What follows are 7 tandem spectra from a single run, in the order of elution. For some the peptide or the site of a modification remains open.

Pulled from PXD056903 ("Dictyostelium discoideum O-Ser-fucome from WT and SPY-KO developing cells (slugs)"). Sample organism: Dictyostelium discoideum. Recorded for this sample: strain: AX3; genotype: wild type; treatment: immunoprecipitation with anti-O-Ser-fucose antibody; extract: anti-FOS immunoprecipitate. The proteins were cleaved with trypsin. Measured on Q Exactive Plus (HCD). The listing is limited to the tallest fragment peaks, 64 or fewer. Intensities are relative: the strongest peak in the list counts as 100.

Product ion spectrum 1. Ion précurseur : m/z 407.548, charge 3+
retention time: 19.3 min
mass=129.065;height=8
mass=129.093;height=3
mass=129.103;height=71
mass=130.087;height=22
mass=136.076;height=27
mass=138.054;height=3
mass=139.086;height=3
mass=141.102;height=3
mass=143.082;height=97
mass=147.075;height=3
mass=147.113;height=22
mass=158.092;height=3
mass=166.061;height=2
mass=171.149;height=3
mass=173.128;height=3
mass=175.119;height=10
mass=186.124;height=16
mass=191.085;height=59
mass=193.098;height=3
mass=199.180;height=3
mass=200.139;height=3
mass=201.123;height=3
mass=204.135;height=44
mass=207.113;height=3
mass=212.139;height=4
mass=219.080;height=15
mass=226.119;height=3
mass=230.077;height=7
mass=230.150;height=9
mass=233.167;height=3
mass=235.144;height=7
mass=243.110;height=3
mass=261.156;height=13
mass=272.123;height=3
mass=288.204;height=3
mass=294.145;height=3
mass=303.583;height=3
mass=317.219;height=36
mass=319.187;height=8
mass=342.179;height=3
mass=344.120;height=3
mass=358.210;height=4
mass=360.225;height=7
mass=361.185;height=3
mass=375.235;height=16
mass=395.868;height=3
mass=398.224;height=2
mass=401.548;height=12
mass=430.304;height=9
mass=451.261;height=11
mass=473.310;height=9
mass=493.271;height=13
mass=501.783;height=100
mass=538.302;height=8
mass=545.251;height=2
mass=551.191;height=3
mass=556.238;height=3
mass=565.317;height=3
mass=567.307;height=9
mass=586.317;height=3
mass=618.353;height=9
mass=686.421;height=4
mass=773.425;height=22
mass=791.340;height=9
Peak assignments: y_1-18 (129.10), y_1-17 (130.09), y_1 (147.11), y_2-18 (186.12), a_2 (191.09), y_2 (204.14), TK-18 internal (212.14), b_2 (219.08), DN internal (230.08), TK internal (230.15), y_3 (317.22), NNL internal (342.18), DNN internal (344.12), p-18^3+ (401.55), y_4 (430.30), y_8^2+ (451.26), y_9-17^2+ (493.27), y_9^2+ (501.78), y_10^2+ (567.31), y_7 (773.43), b_7 (791.34)
Candidate: SMTKDNNLLGK
Reliability: high, 95%
Monoisotopic mass: 1219.6231 Da; Backbone bonds with an ion: 8 of 10

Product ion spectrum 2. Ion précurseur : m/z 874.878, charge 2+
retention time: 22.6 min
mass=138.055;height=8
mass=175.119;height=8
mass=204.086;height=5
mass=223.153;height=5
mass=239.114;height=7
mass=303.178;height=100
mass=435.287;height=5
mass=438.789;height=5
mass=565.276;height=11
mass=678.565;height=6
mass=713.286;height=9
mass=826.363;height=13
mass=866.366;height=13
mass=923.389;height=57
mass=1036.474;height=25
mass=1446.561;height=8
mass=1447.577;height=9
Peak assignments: y_1 (175.12), TH internal (239.11), y_2 (303.18), y_4 (565.28), b_7 (713.29), b_8 (826.36), y_7 (866.37), y_8 (923.39), y_9 (1036.47), b_14 (1446.56), b_14 13C (1447.58)
Candidate: STNGDTHLGGEDFDQR
Reliability: high, 90%
Monoisotopic mass: 1747.7398 Da; Backbone bonds with an ion: 6 of 15

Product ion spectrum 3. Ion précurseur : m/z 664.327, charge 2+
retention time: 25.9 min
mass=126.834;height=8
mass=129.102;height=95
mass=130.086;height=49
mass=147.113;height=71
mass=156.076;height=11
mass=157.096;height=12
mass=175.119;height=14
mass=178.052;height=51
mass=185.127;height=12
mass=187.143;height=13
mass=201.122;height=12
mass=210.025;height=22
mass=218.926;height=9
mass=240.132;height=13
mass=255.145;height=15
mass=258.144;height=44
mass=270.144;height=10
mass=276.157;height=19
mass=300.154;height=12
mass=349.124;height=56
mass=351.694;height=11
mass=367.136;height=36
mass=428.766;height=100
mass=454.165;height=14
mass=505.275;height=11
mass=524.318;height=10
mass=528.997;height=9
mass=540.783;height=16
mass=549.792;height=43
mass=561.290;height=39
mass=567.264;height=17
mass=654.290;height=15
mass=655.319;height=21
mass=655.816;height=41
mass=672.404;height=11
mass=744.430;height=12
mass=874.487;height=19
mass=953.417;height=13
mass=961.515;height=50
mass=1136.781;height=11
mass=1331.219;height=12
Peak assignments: y_1-18 (129.10), y_1-17 (130.09), y_1 (147.11), SL internal (201.12), y_2-18 (258.14), y_2 (276.16), LGE internal (300.15), b_3-18 (349.12), b_3 (367.14), b_4 (454.17), y_10-18^2+ (540.78), y_10^2+ (549.79), y_5 (561.29), b_6 (654.29), p-18^2+ (655.32), p-17^2+ (655.82), y_8 (874.49), b_9 (953.42), y_9 (961.52)
Candidate: NDHSSLLGEVEK
Reliability: very high, 99%
Monoisotopic mass: 1326.6416 Da; Backbone bonds with an ion: 8 of 11

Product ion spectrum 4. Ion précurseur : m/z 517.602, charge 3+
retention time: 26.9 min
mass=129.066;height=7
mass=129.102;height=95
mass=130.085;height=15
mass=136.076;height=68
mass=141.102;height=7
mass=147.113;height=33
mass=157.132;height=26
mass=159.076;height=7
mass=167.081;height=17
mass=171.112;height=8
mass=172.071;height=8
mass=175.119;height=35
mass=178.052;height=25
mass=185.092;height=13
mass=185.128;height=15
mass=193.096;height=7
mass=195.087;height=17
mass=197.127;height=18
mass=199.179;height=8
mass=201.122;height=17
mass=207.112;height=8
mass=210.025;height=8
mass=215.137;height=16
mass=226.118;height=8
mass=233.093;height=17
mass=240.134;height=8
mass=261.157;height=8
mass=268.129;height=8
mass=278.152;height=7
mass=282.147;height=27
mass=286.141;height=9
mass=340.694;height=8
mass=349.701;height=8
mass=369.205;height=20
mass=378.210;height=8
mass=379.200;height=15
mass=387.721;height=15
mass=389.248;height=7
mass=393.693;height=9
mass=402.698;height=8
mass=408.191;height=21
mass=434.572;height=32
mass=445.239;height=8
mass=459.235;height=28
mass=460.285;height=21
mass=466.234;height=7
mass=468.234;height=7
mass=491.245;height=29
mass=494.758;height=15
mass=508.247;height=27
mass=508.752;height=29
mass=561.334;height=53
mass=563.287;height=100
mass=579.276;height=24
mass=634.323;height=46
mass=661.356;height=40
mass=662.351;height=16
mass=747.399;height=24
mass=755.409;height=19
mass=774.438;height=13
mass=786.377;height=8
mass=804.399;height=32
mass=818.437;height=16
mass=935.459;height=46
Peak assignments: y_1-18 (129.10), y_1-17 (130.09), y_1 (147.11), PST-18 internal (268.13), y_2 (278.15), y_5^2+ (282.15), PST internal (286.14), y_3 (379.20), b_7-18^2+ (393.69), b_7^2+ (402.70), b_8^2+ (459.24), y_4 (466.23), b_9^2+ (494.76), y_5 (563.29), y_6 (634.32), y_7 (747.40), b_7-18 (786.38), b_7 (804.40), y_8 (818.44)
Candidate: M[Oxidation]NKELTALAPSTMK
Reliability: low, 60%
Alternative assignments: MNKELTSLAPSTMK - very low, 35%

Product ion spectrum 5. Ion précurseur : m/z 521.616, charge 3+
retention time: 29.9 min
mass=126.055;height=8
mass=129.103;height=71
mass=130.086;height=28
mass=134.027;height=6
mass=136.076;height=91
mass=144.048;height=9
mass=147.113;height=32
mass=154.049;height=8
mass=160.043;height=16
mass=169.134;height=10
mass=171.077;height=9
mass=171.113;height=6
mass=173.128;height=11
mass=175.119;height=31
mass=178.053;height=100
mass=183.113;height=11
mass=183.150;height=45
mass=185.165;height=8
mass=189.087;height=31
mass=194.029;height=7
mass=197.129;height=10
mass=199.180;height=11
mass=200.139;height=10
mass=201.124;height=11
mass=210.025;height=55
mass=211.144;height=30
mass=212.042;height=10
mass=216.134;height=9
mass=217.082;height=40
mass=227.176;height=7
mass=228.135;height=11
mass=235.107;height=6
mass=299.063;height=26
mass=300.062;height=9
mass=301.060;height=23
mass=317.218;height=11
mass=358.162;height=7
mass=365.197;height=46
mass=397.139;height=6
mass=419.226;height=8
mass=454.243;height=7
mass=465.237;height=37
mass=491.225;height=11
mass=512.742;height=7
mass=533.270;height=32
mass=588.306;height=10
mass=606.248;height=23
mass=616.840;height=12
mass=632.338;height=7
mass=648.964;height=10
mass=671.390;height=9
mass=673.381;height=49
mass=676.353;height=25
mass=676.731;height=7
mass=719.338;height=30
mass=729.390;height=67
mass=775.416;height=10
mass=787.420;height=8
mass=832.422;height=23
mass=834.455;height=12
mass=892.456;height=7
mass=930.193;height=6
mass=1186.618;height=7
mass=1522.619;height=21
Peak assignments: y_1-18 (129.10), y_1-17 (130.09), imm(Y) (136.08), y_1 (147.11), y_7^2+ (365.20), y_4 (419.23), y_5 (533.27), y_6 (632.34), b_6 (671.39), y_7 (729.39), b_7 (834.46), y_8 (892.46)
Candidate: MKLNIAYPVNGSQK
Reliability: high, 90%
Monoisotopic mass: 1561.8286 Da; Backbone bonds with an ion: 6 of 13

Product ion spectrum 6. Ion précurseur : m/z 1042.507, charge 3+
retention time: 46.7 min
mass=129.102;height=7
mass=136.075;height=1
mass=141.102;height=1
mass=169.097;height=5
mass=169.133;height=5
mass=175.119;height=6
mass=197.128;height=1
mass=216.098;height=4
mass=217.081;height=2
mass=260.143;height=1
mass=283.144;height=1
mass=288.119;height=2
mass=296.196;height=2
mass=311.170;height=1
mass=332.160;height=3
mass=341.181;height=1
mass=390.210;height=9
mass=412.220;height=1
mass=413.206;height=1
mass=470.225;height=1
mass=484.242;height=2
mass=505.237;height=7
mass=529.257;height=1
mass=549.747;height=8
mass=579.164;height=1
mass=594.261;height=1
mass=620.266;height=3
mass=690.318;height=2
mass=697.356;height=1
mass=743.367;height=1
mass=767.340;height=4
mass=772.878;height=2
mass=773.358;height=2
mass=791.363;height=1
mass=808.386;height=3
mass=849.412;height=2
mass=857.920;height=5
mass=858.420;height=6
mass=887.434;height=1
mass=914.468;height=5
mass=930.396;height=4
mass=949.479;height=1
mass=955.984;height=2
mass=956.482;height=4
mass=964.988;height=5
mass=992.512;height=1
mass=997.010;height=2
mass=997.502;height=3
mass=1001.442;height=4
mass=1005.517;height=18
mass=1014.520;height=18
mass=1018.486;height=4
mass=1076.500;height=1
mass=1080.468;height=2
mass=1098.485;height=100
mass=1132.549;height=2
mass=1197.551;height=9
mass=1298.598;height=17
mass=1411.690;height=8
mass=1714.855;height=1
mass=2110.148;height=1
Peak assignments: imm(Y) (136.08), PA-28 internal (141.10), PA internal (169.10), PV-28 internal (169.13), y_1 (175.12), PV internal (197.13), TN internal (216.10), TD internal (217.08), b_2 (260.14), TDA internal (288.12), GGPV internal (311.17), PAY internal (332.16), y_3 (390.21), PVTD internal (413.21), PVTDA internal (484.24), y_4 (505.24), b_10-18^2+ (529.26), y_9^2+ (549.75), PAYFD internal (594.26), y_5 (620.27), b_6 (690.32), y_6 (767.34), b_7-18 (773.36), b_7 (791.36), b_16^2+ (808.39), b_17-17^2+ (849.41), b_17^2+ (857.92), b_17^2+ 13C (858.42), b_18^2+ (914.47), y_7 (930.40), b_19-18^2+ (955.98), b_19-17^2+ (956.48), b_19^2+ (964.99), y_18^2+ (997.50), y_8 (1001.44), b_20-18^2+ (1005.52), b_20^2+ (1014.52), b_9 (1018.49), y_9-18 (1080.47), y_9 (1098.49), y_10 (1197.55), y_11 (1298.60), y_12 (1411.69)
Candidate: MKETAETNLGGPVTDAVITVPAYFDDSQR
Reliability: very high, 99%
Monoisotopic mass: 3124.5023 Da; Backbone bonds with an ion: 17 of 28

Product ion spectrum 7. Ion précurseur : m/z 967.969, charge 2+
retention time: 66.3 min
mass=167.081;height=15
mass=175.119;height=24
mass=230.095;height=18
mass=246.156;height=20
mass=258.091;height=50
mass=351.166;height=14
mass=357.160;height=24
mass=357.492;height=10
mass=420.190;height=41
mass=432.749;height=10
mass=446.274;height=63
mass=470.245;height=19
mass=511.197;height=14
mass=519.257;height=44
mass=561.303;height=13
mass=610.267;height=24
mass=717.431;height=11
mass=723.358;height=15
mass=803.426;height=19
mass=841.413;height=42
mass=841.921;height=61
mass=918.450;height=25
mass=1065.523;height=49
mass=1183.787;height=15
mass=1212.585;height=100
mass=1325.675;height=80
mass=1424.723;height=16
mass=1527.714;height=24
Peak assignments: y_1 (175.12), PC[Carbamidomethyl]-28 internal (230.10), y_2 (246.16), PC[Carbamidomethyl] internal (258.09), b_4 (351.17), PC[Carbamidomethyl]V internal (357.16), y_4 (446.27), PC[Carbamidomethyl]VL internal (470.25), b_5 (511.20), y_5 (561.30), b_6 (610.27), b_7 (723.36), y_7 (803.43), y_14^2+ (841.41), y_14^2+ 13C (841.92), y_8 (918.45), y_9 (1065.52), y_10 (1212.59), y_11 (1325.68)
Candidate: [Gln->pyro-Glu]-QAAPC[Carbamidomethyl]VLFFDELDSIAR
Reliability: very high, 99%
Monoisotopic mass: 1933.9244 Da; Backbone bonds with an ion: 12 of 16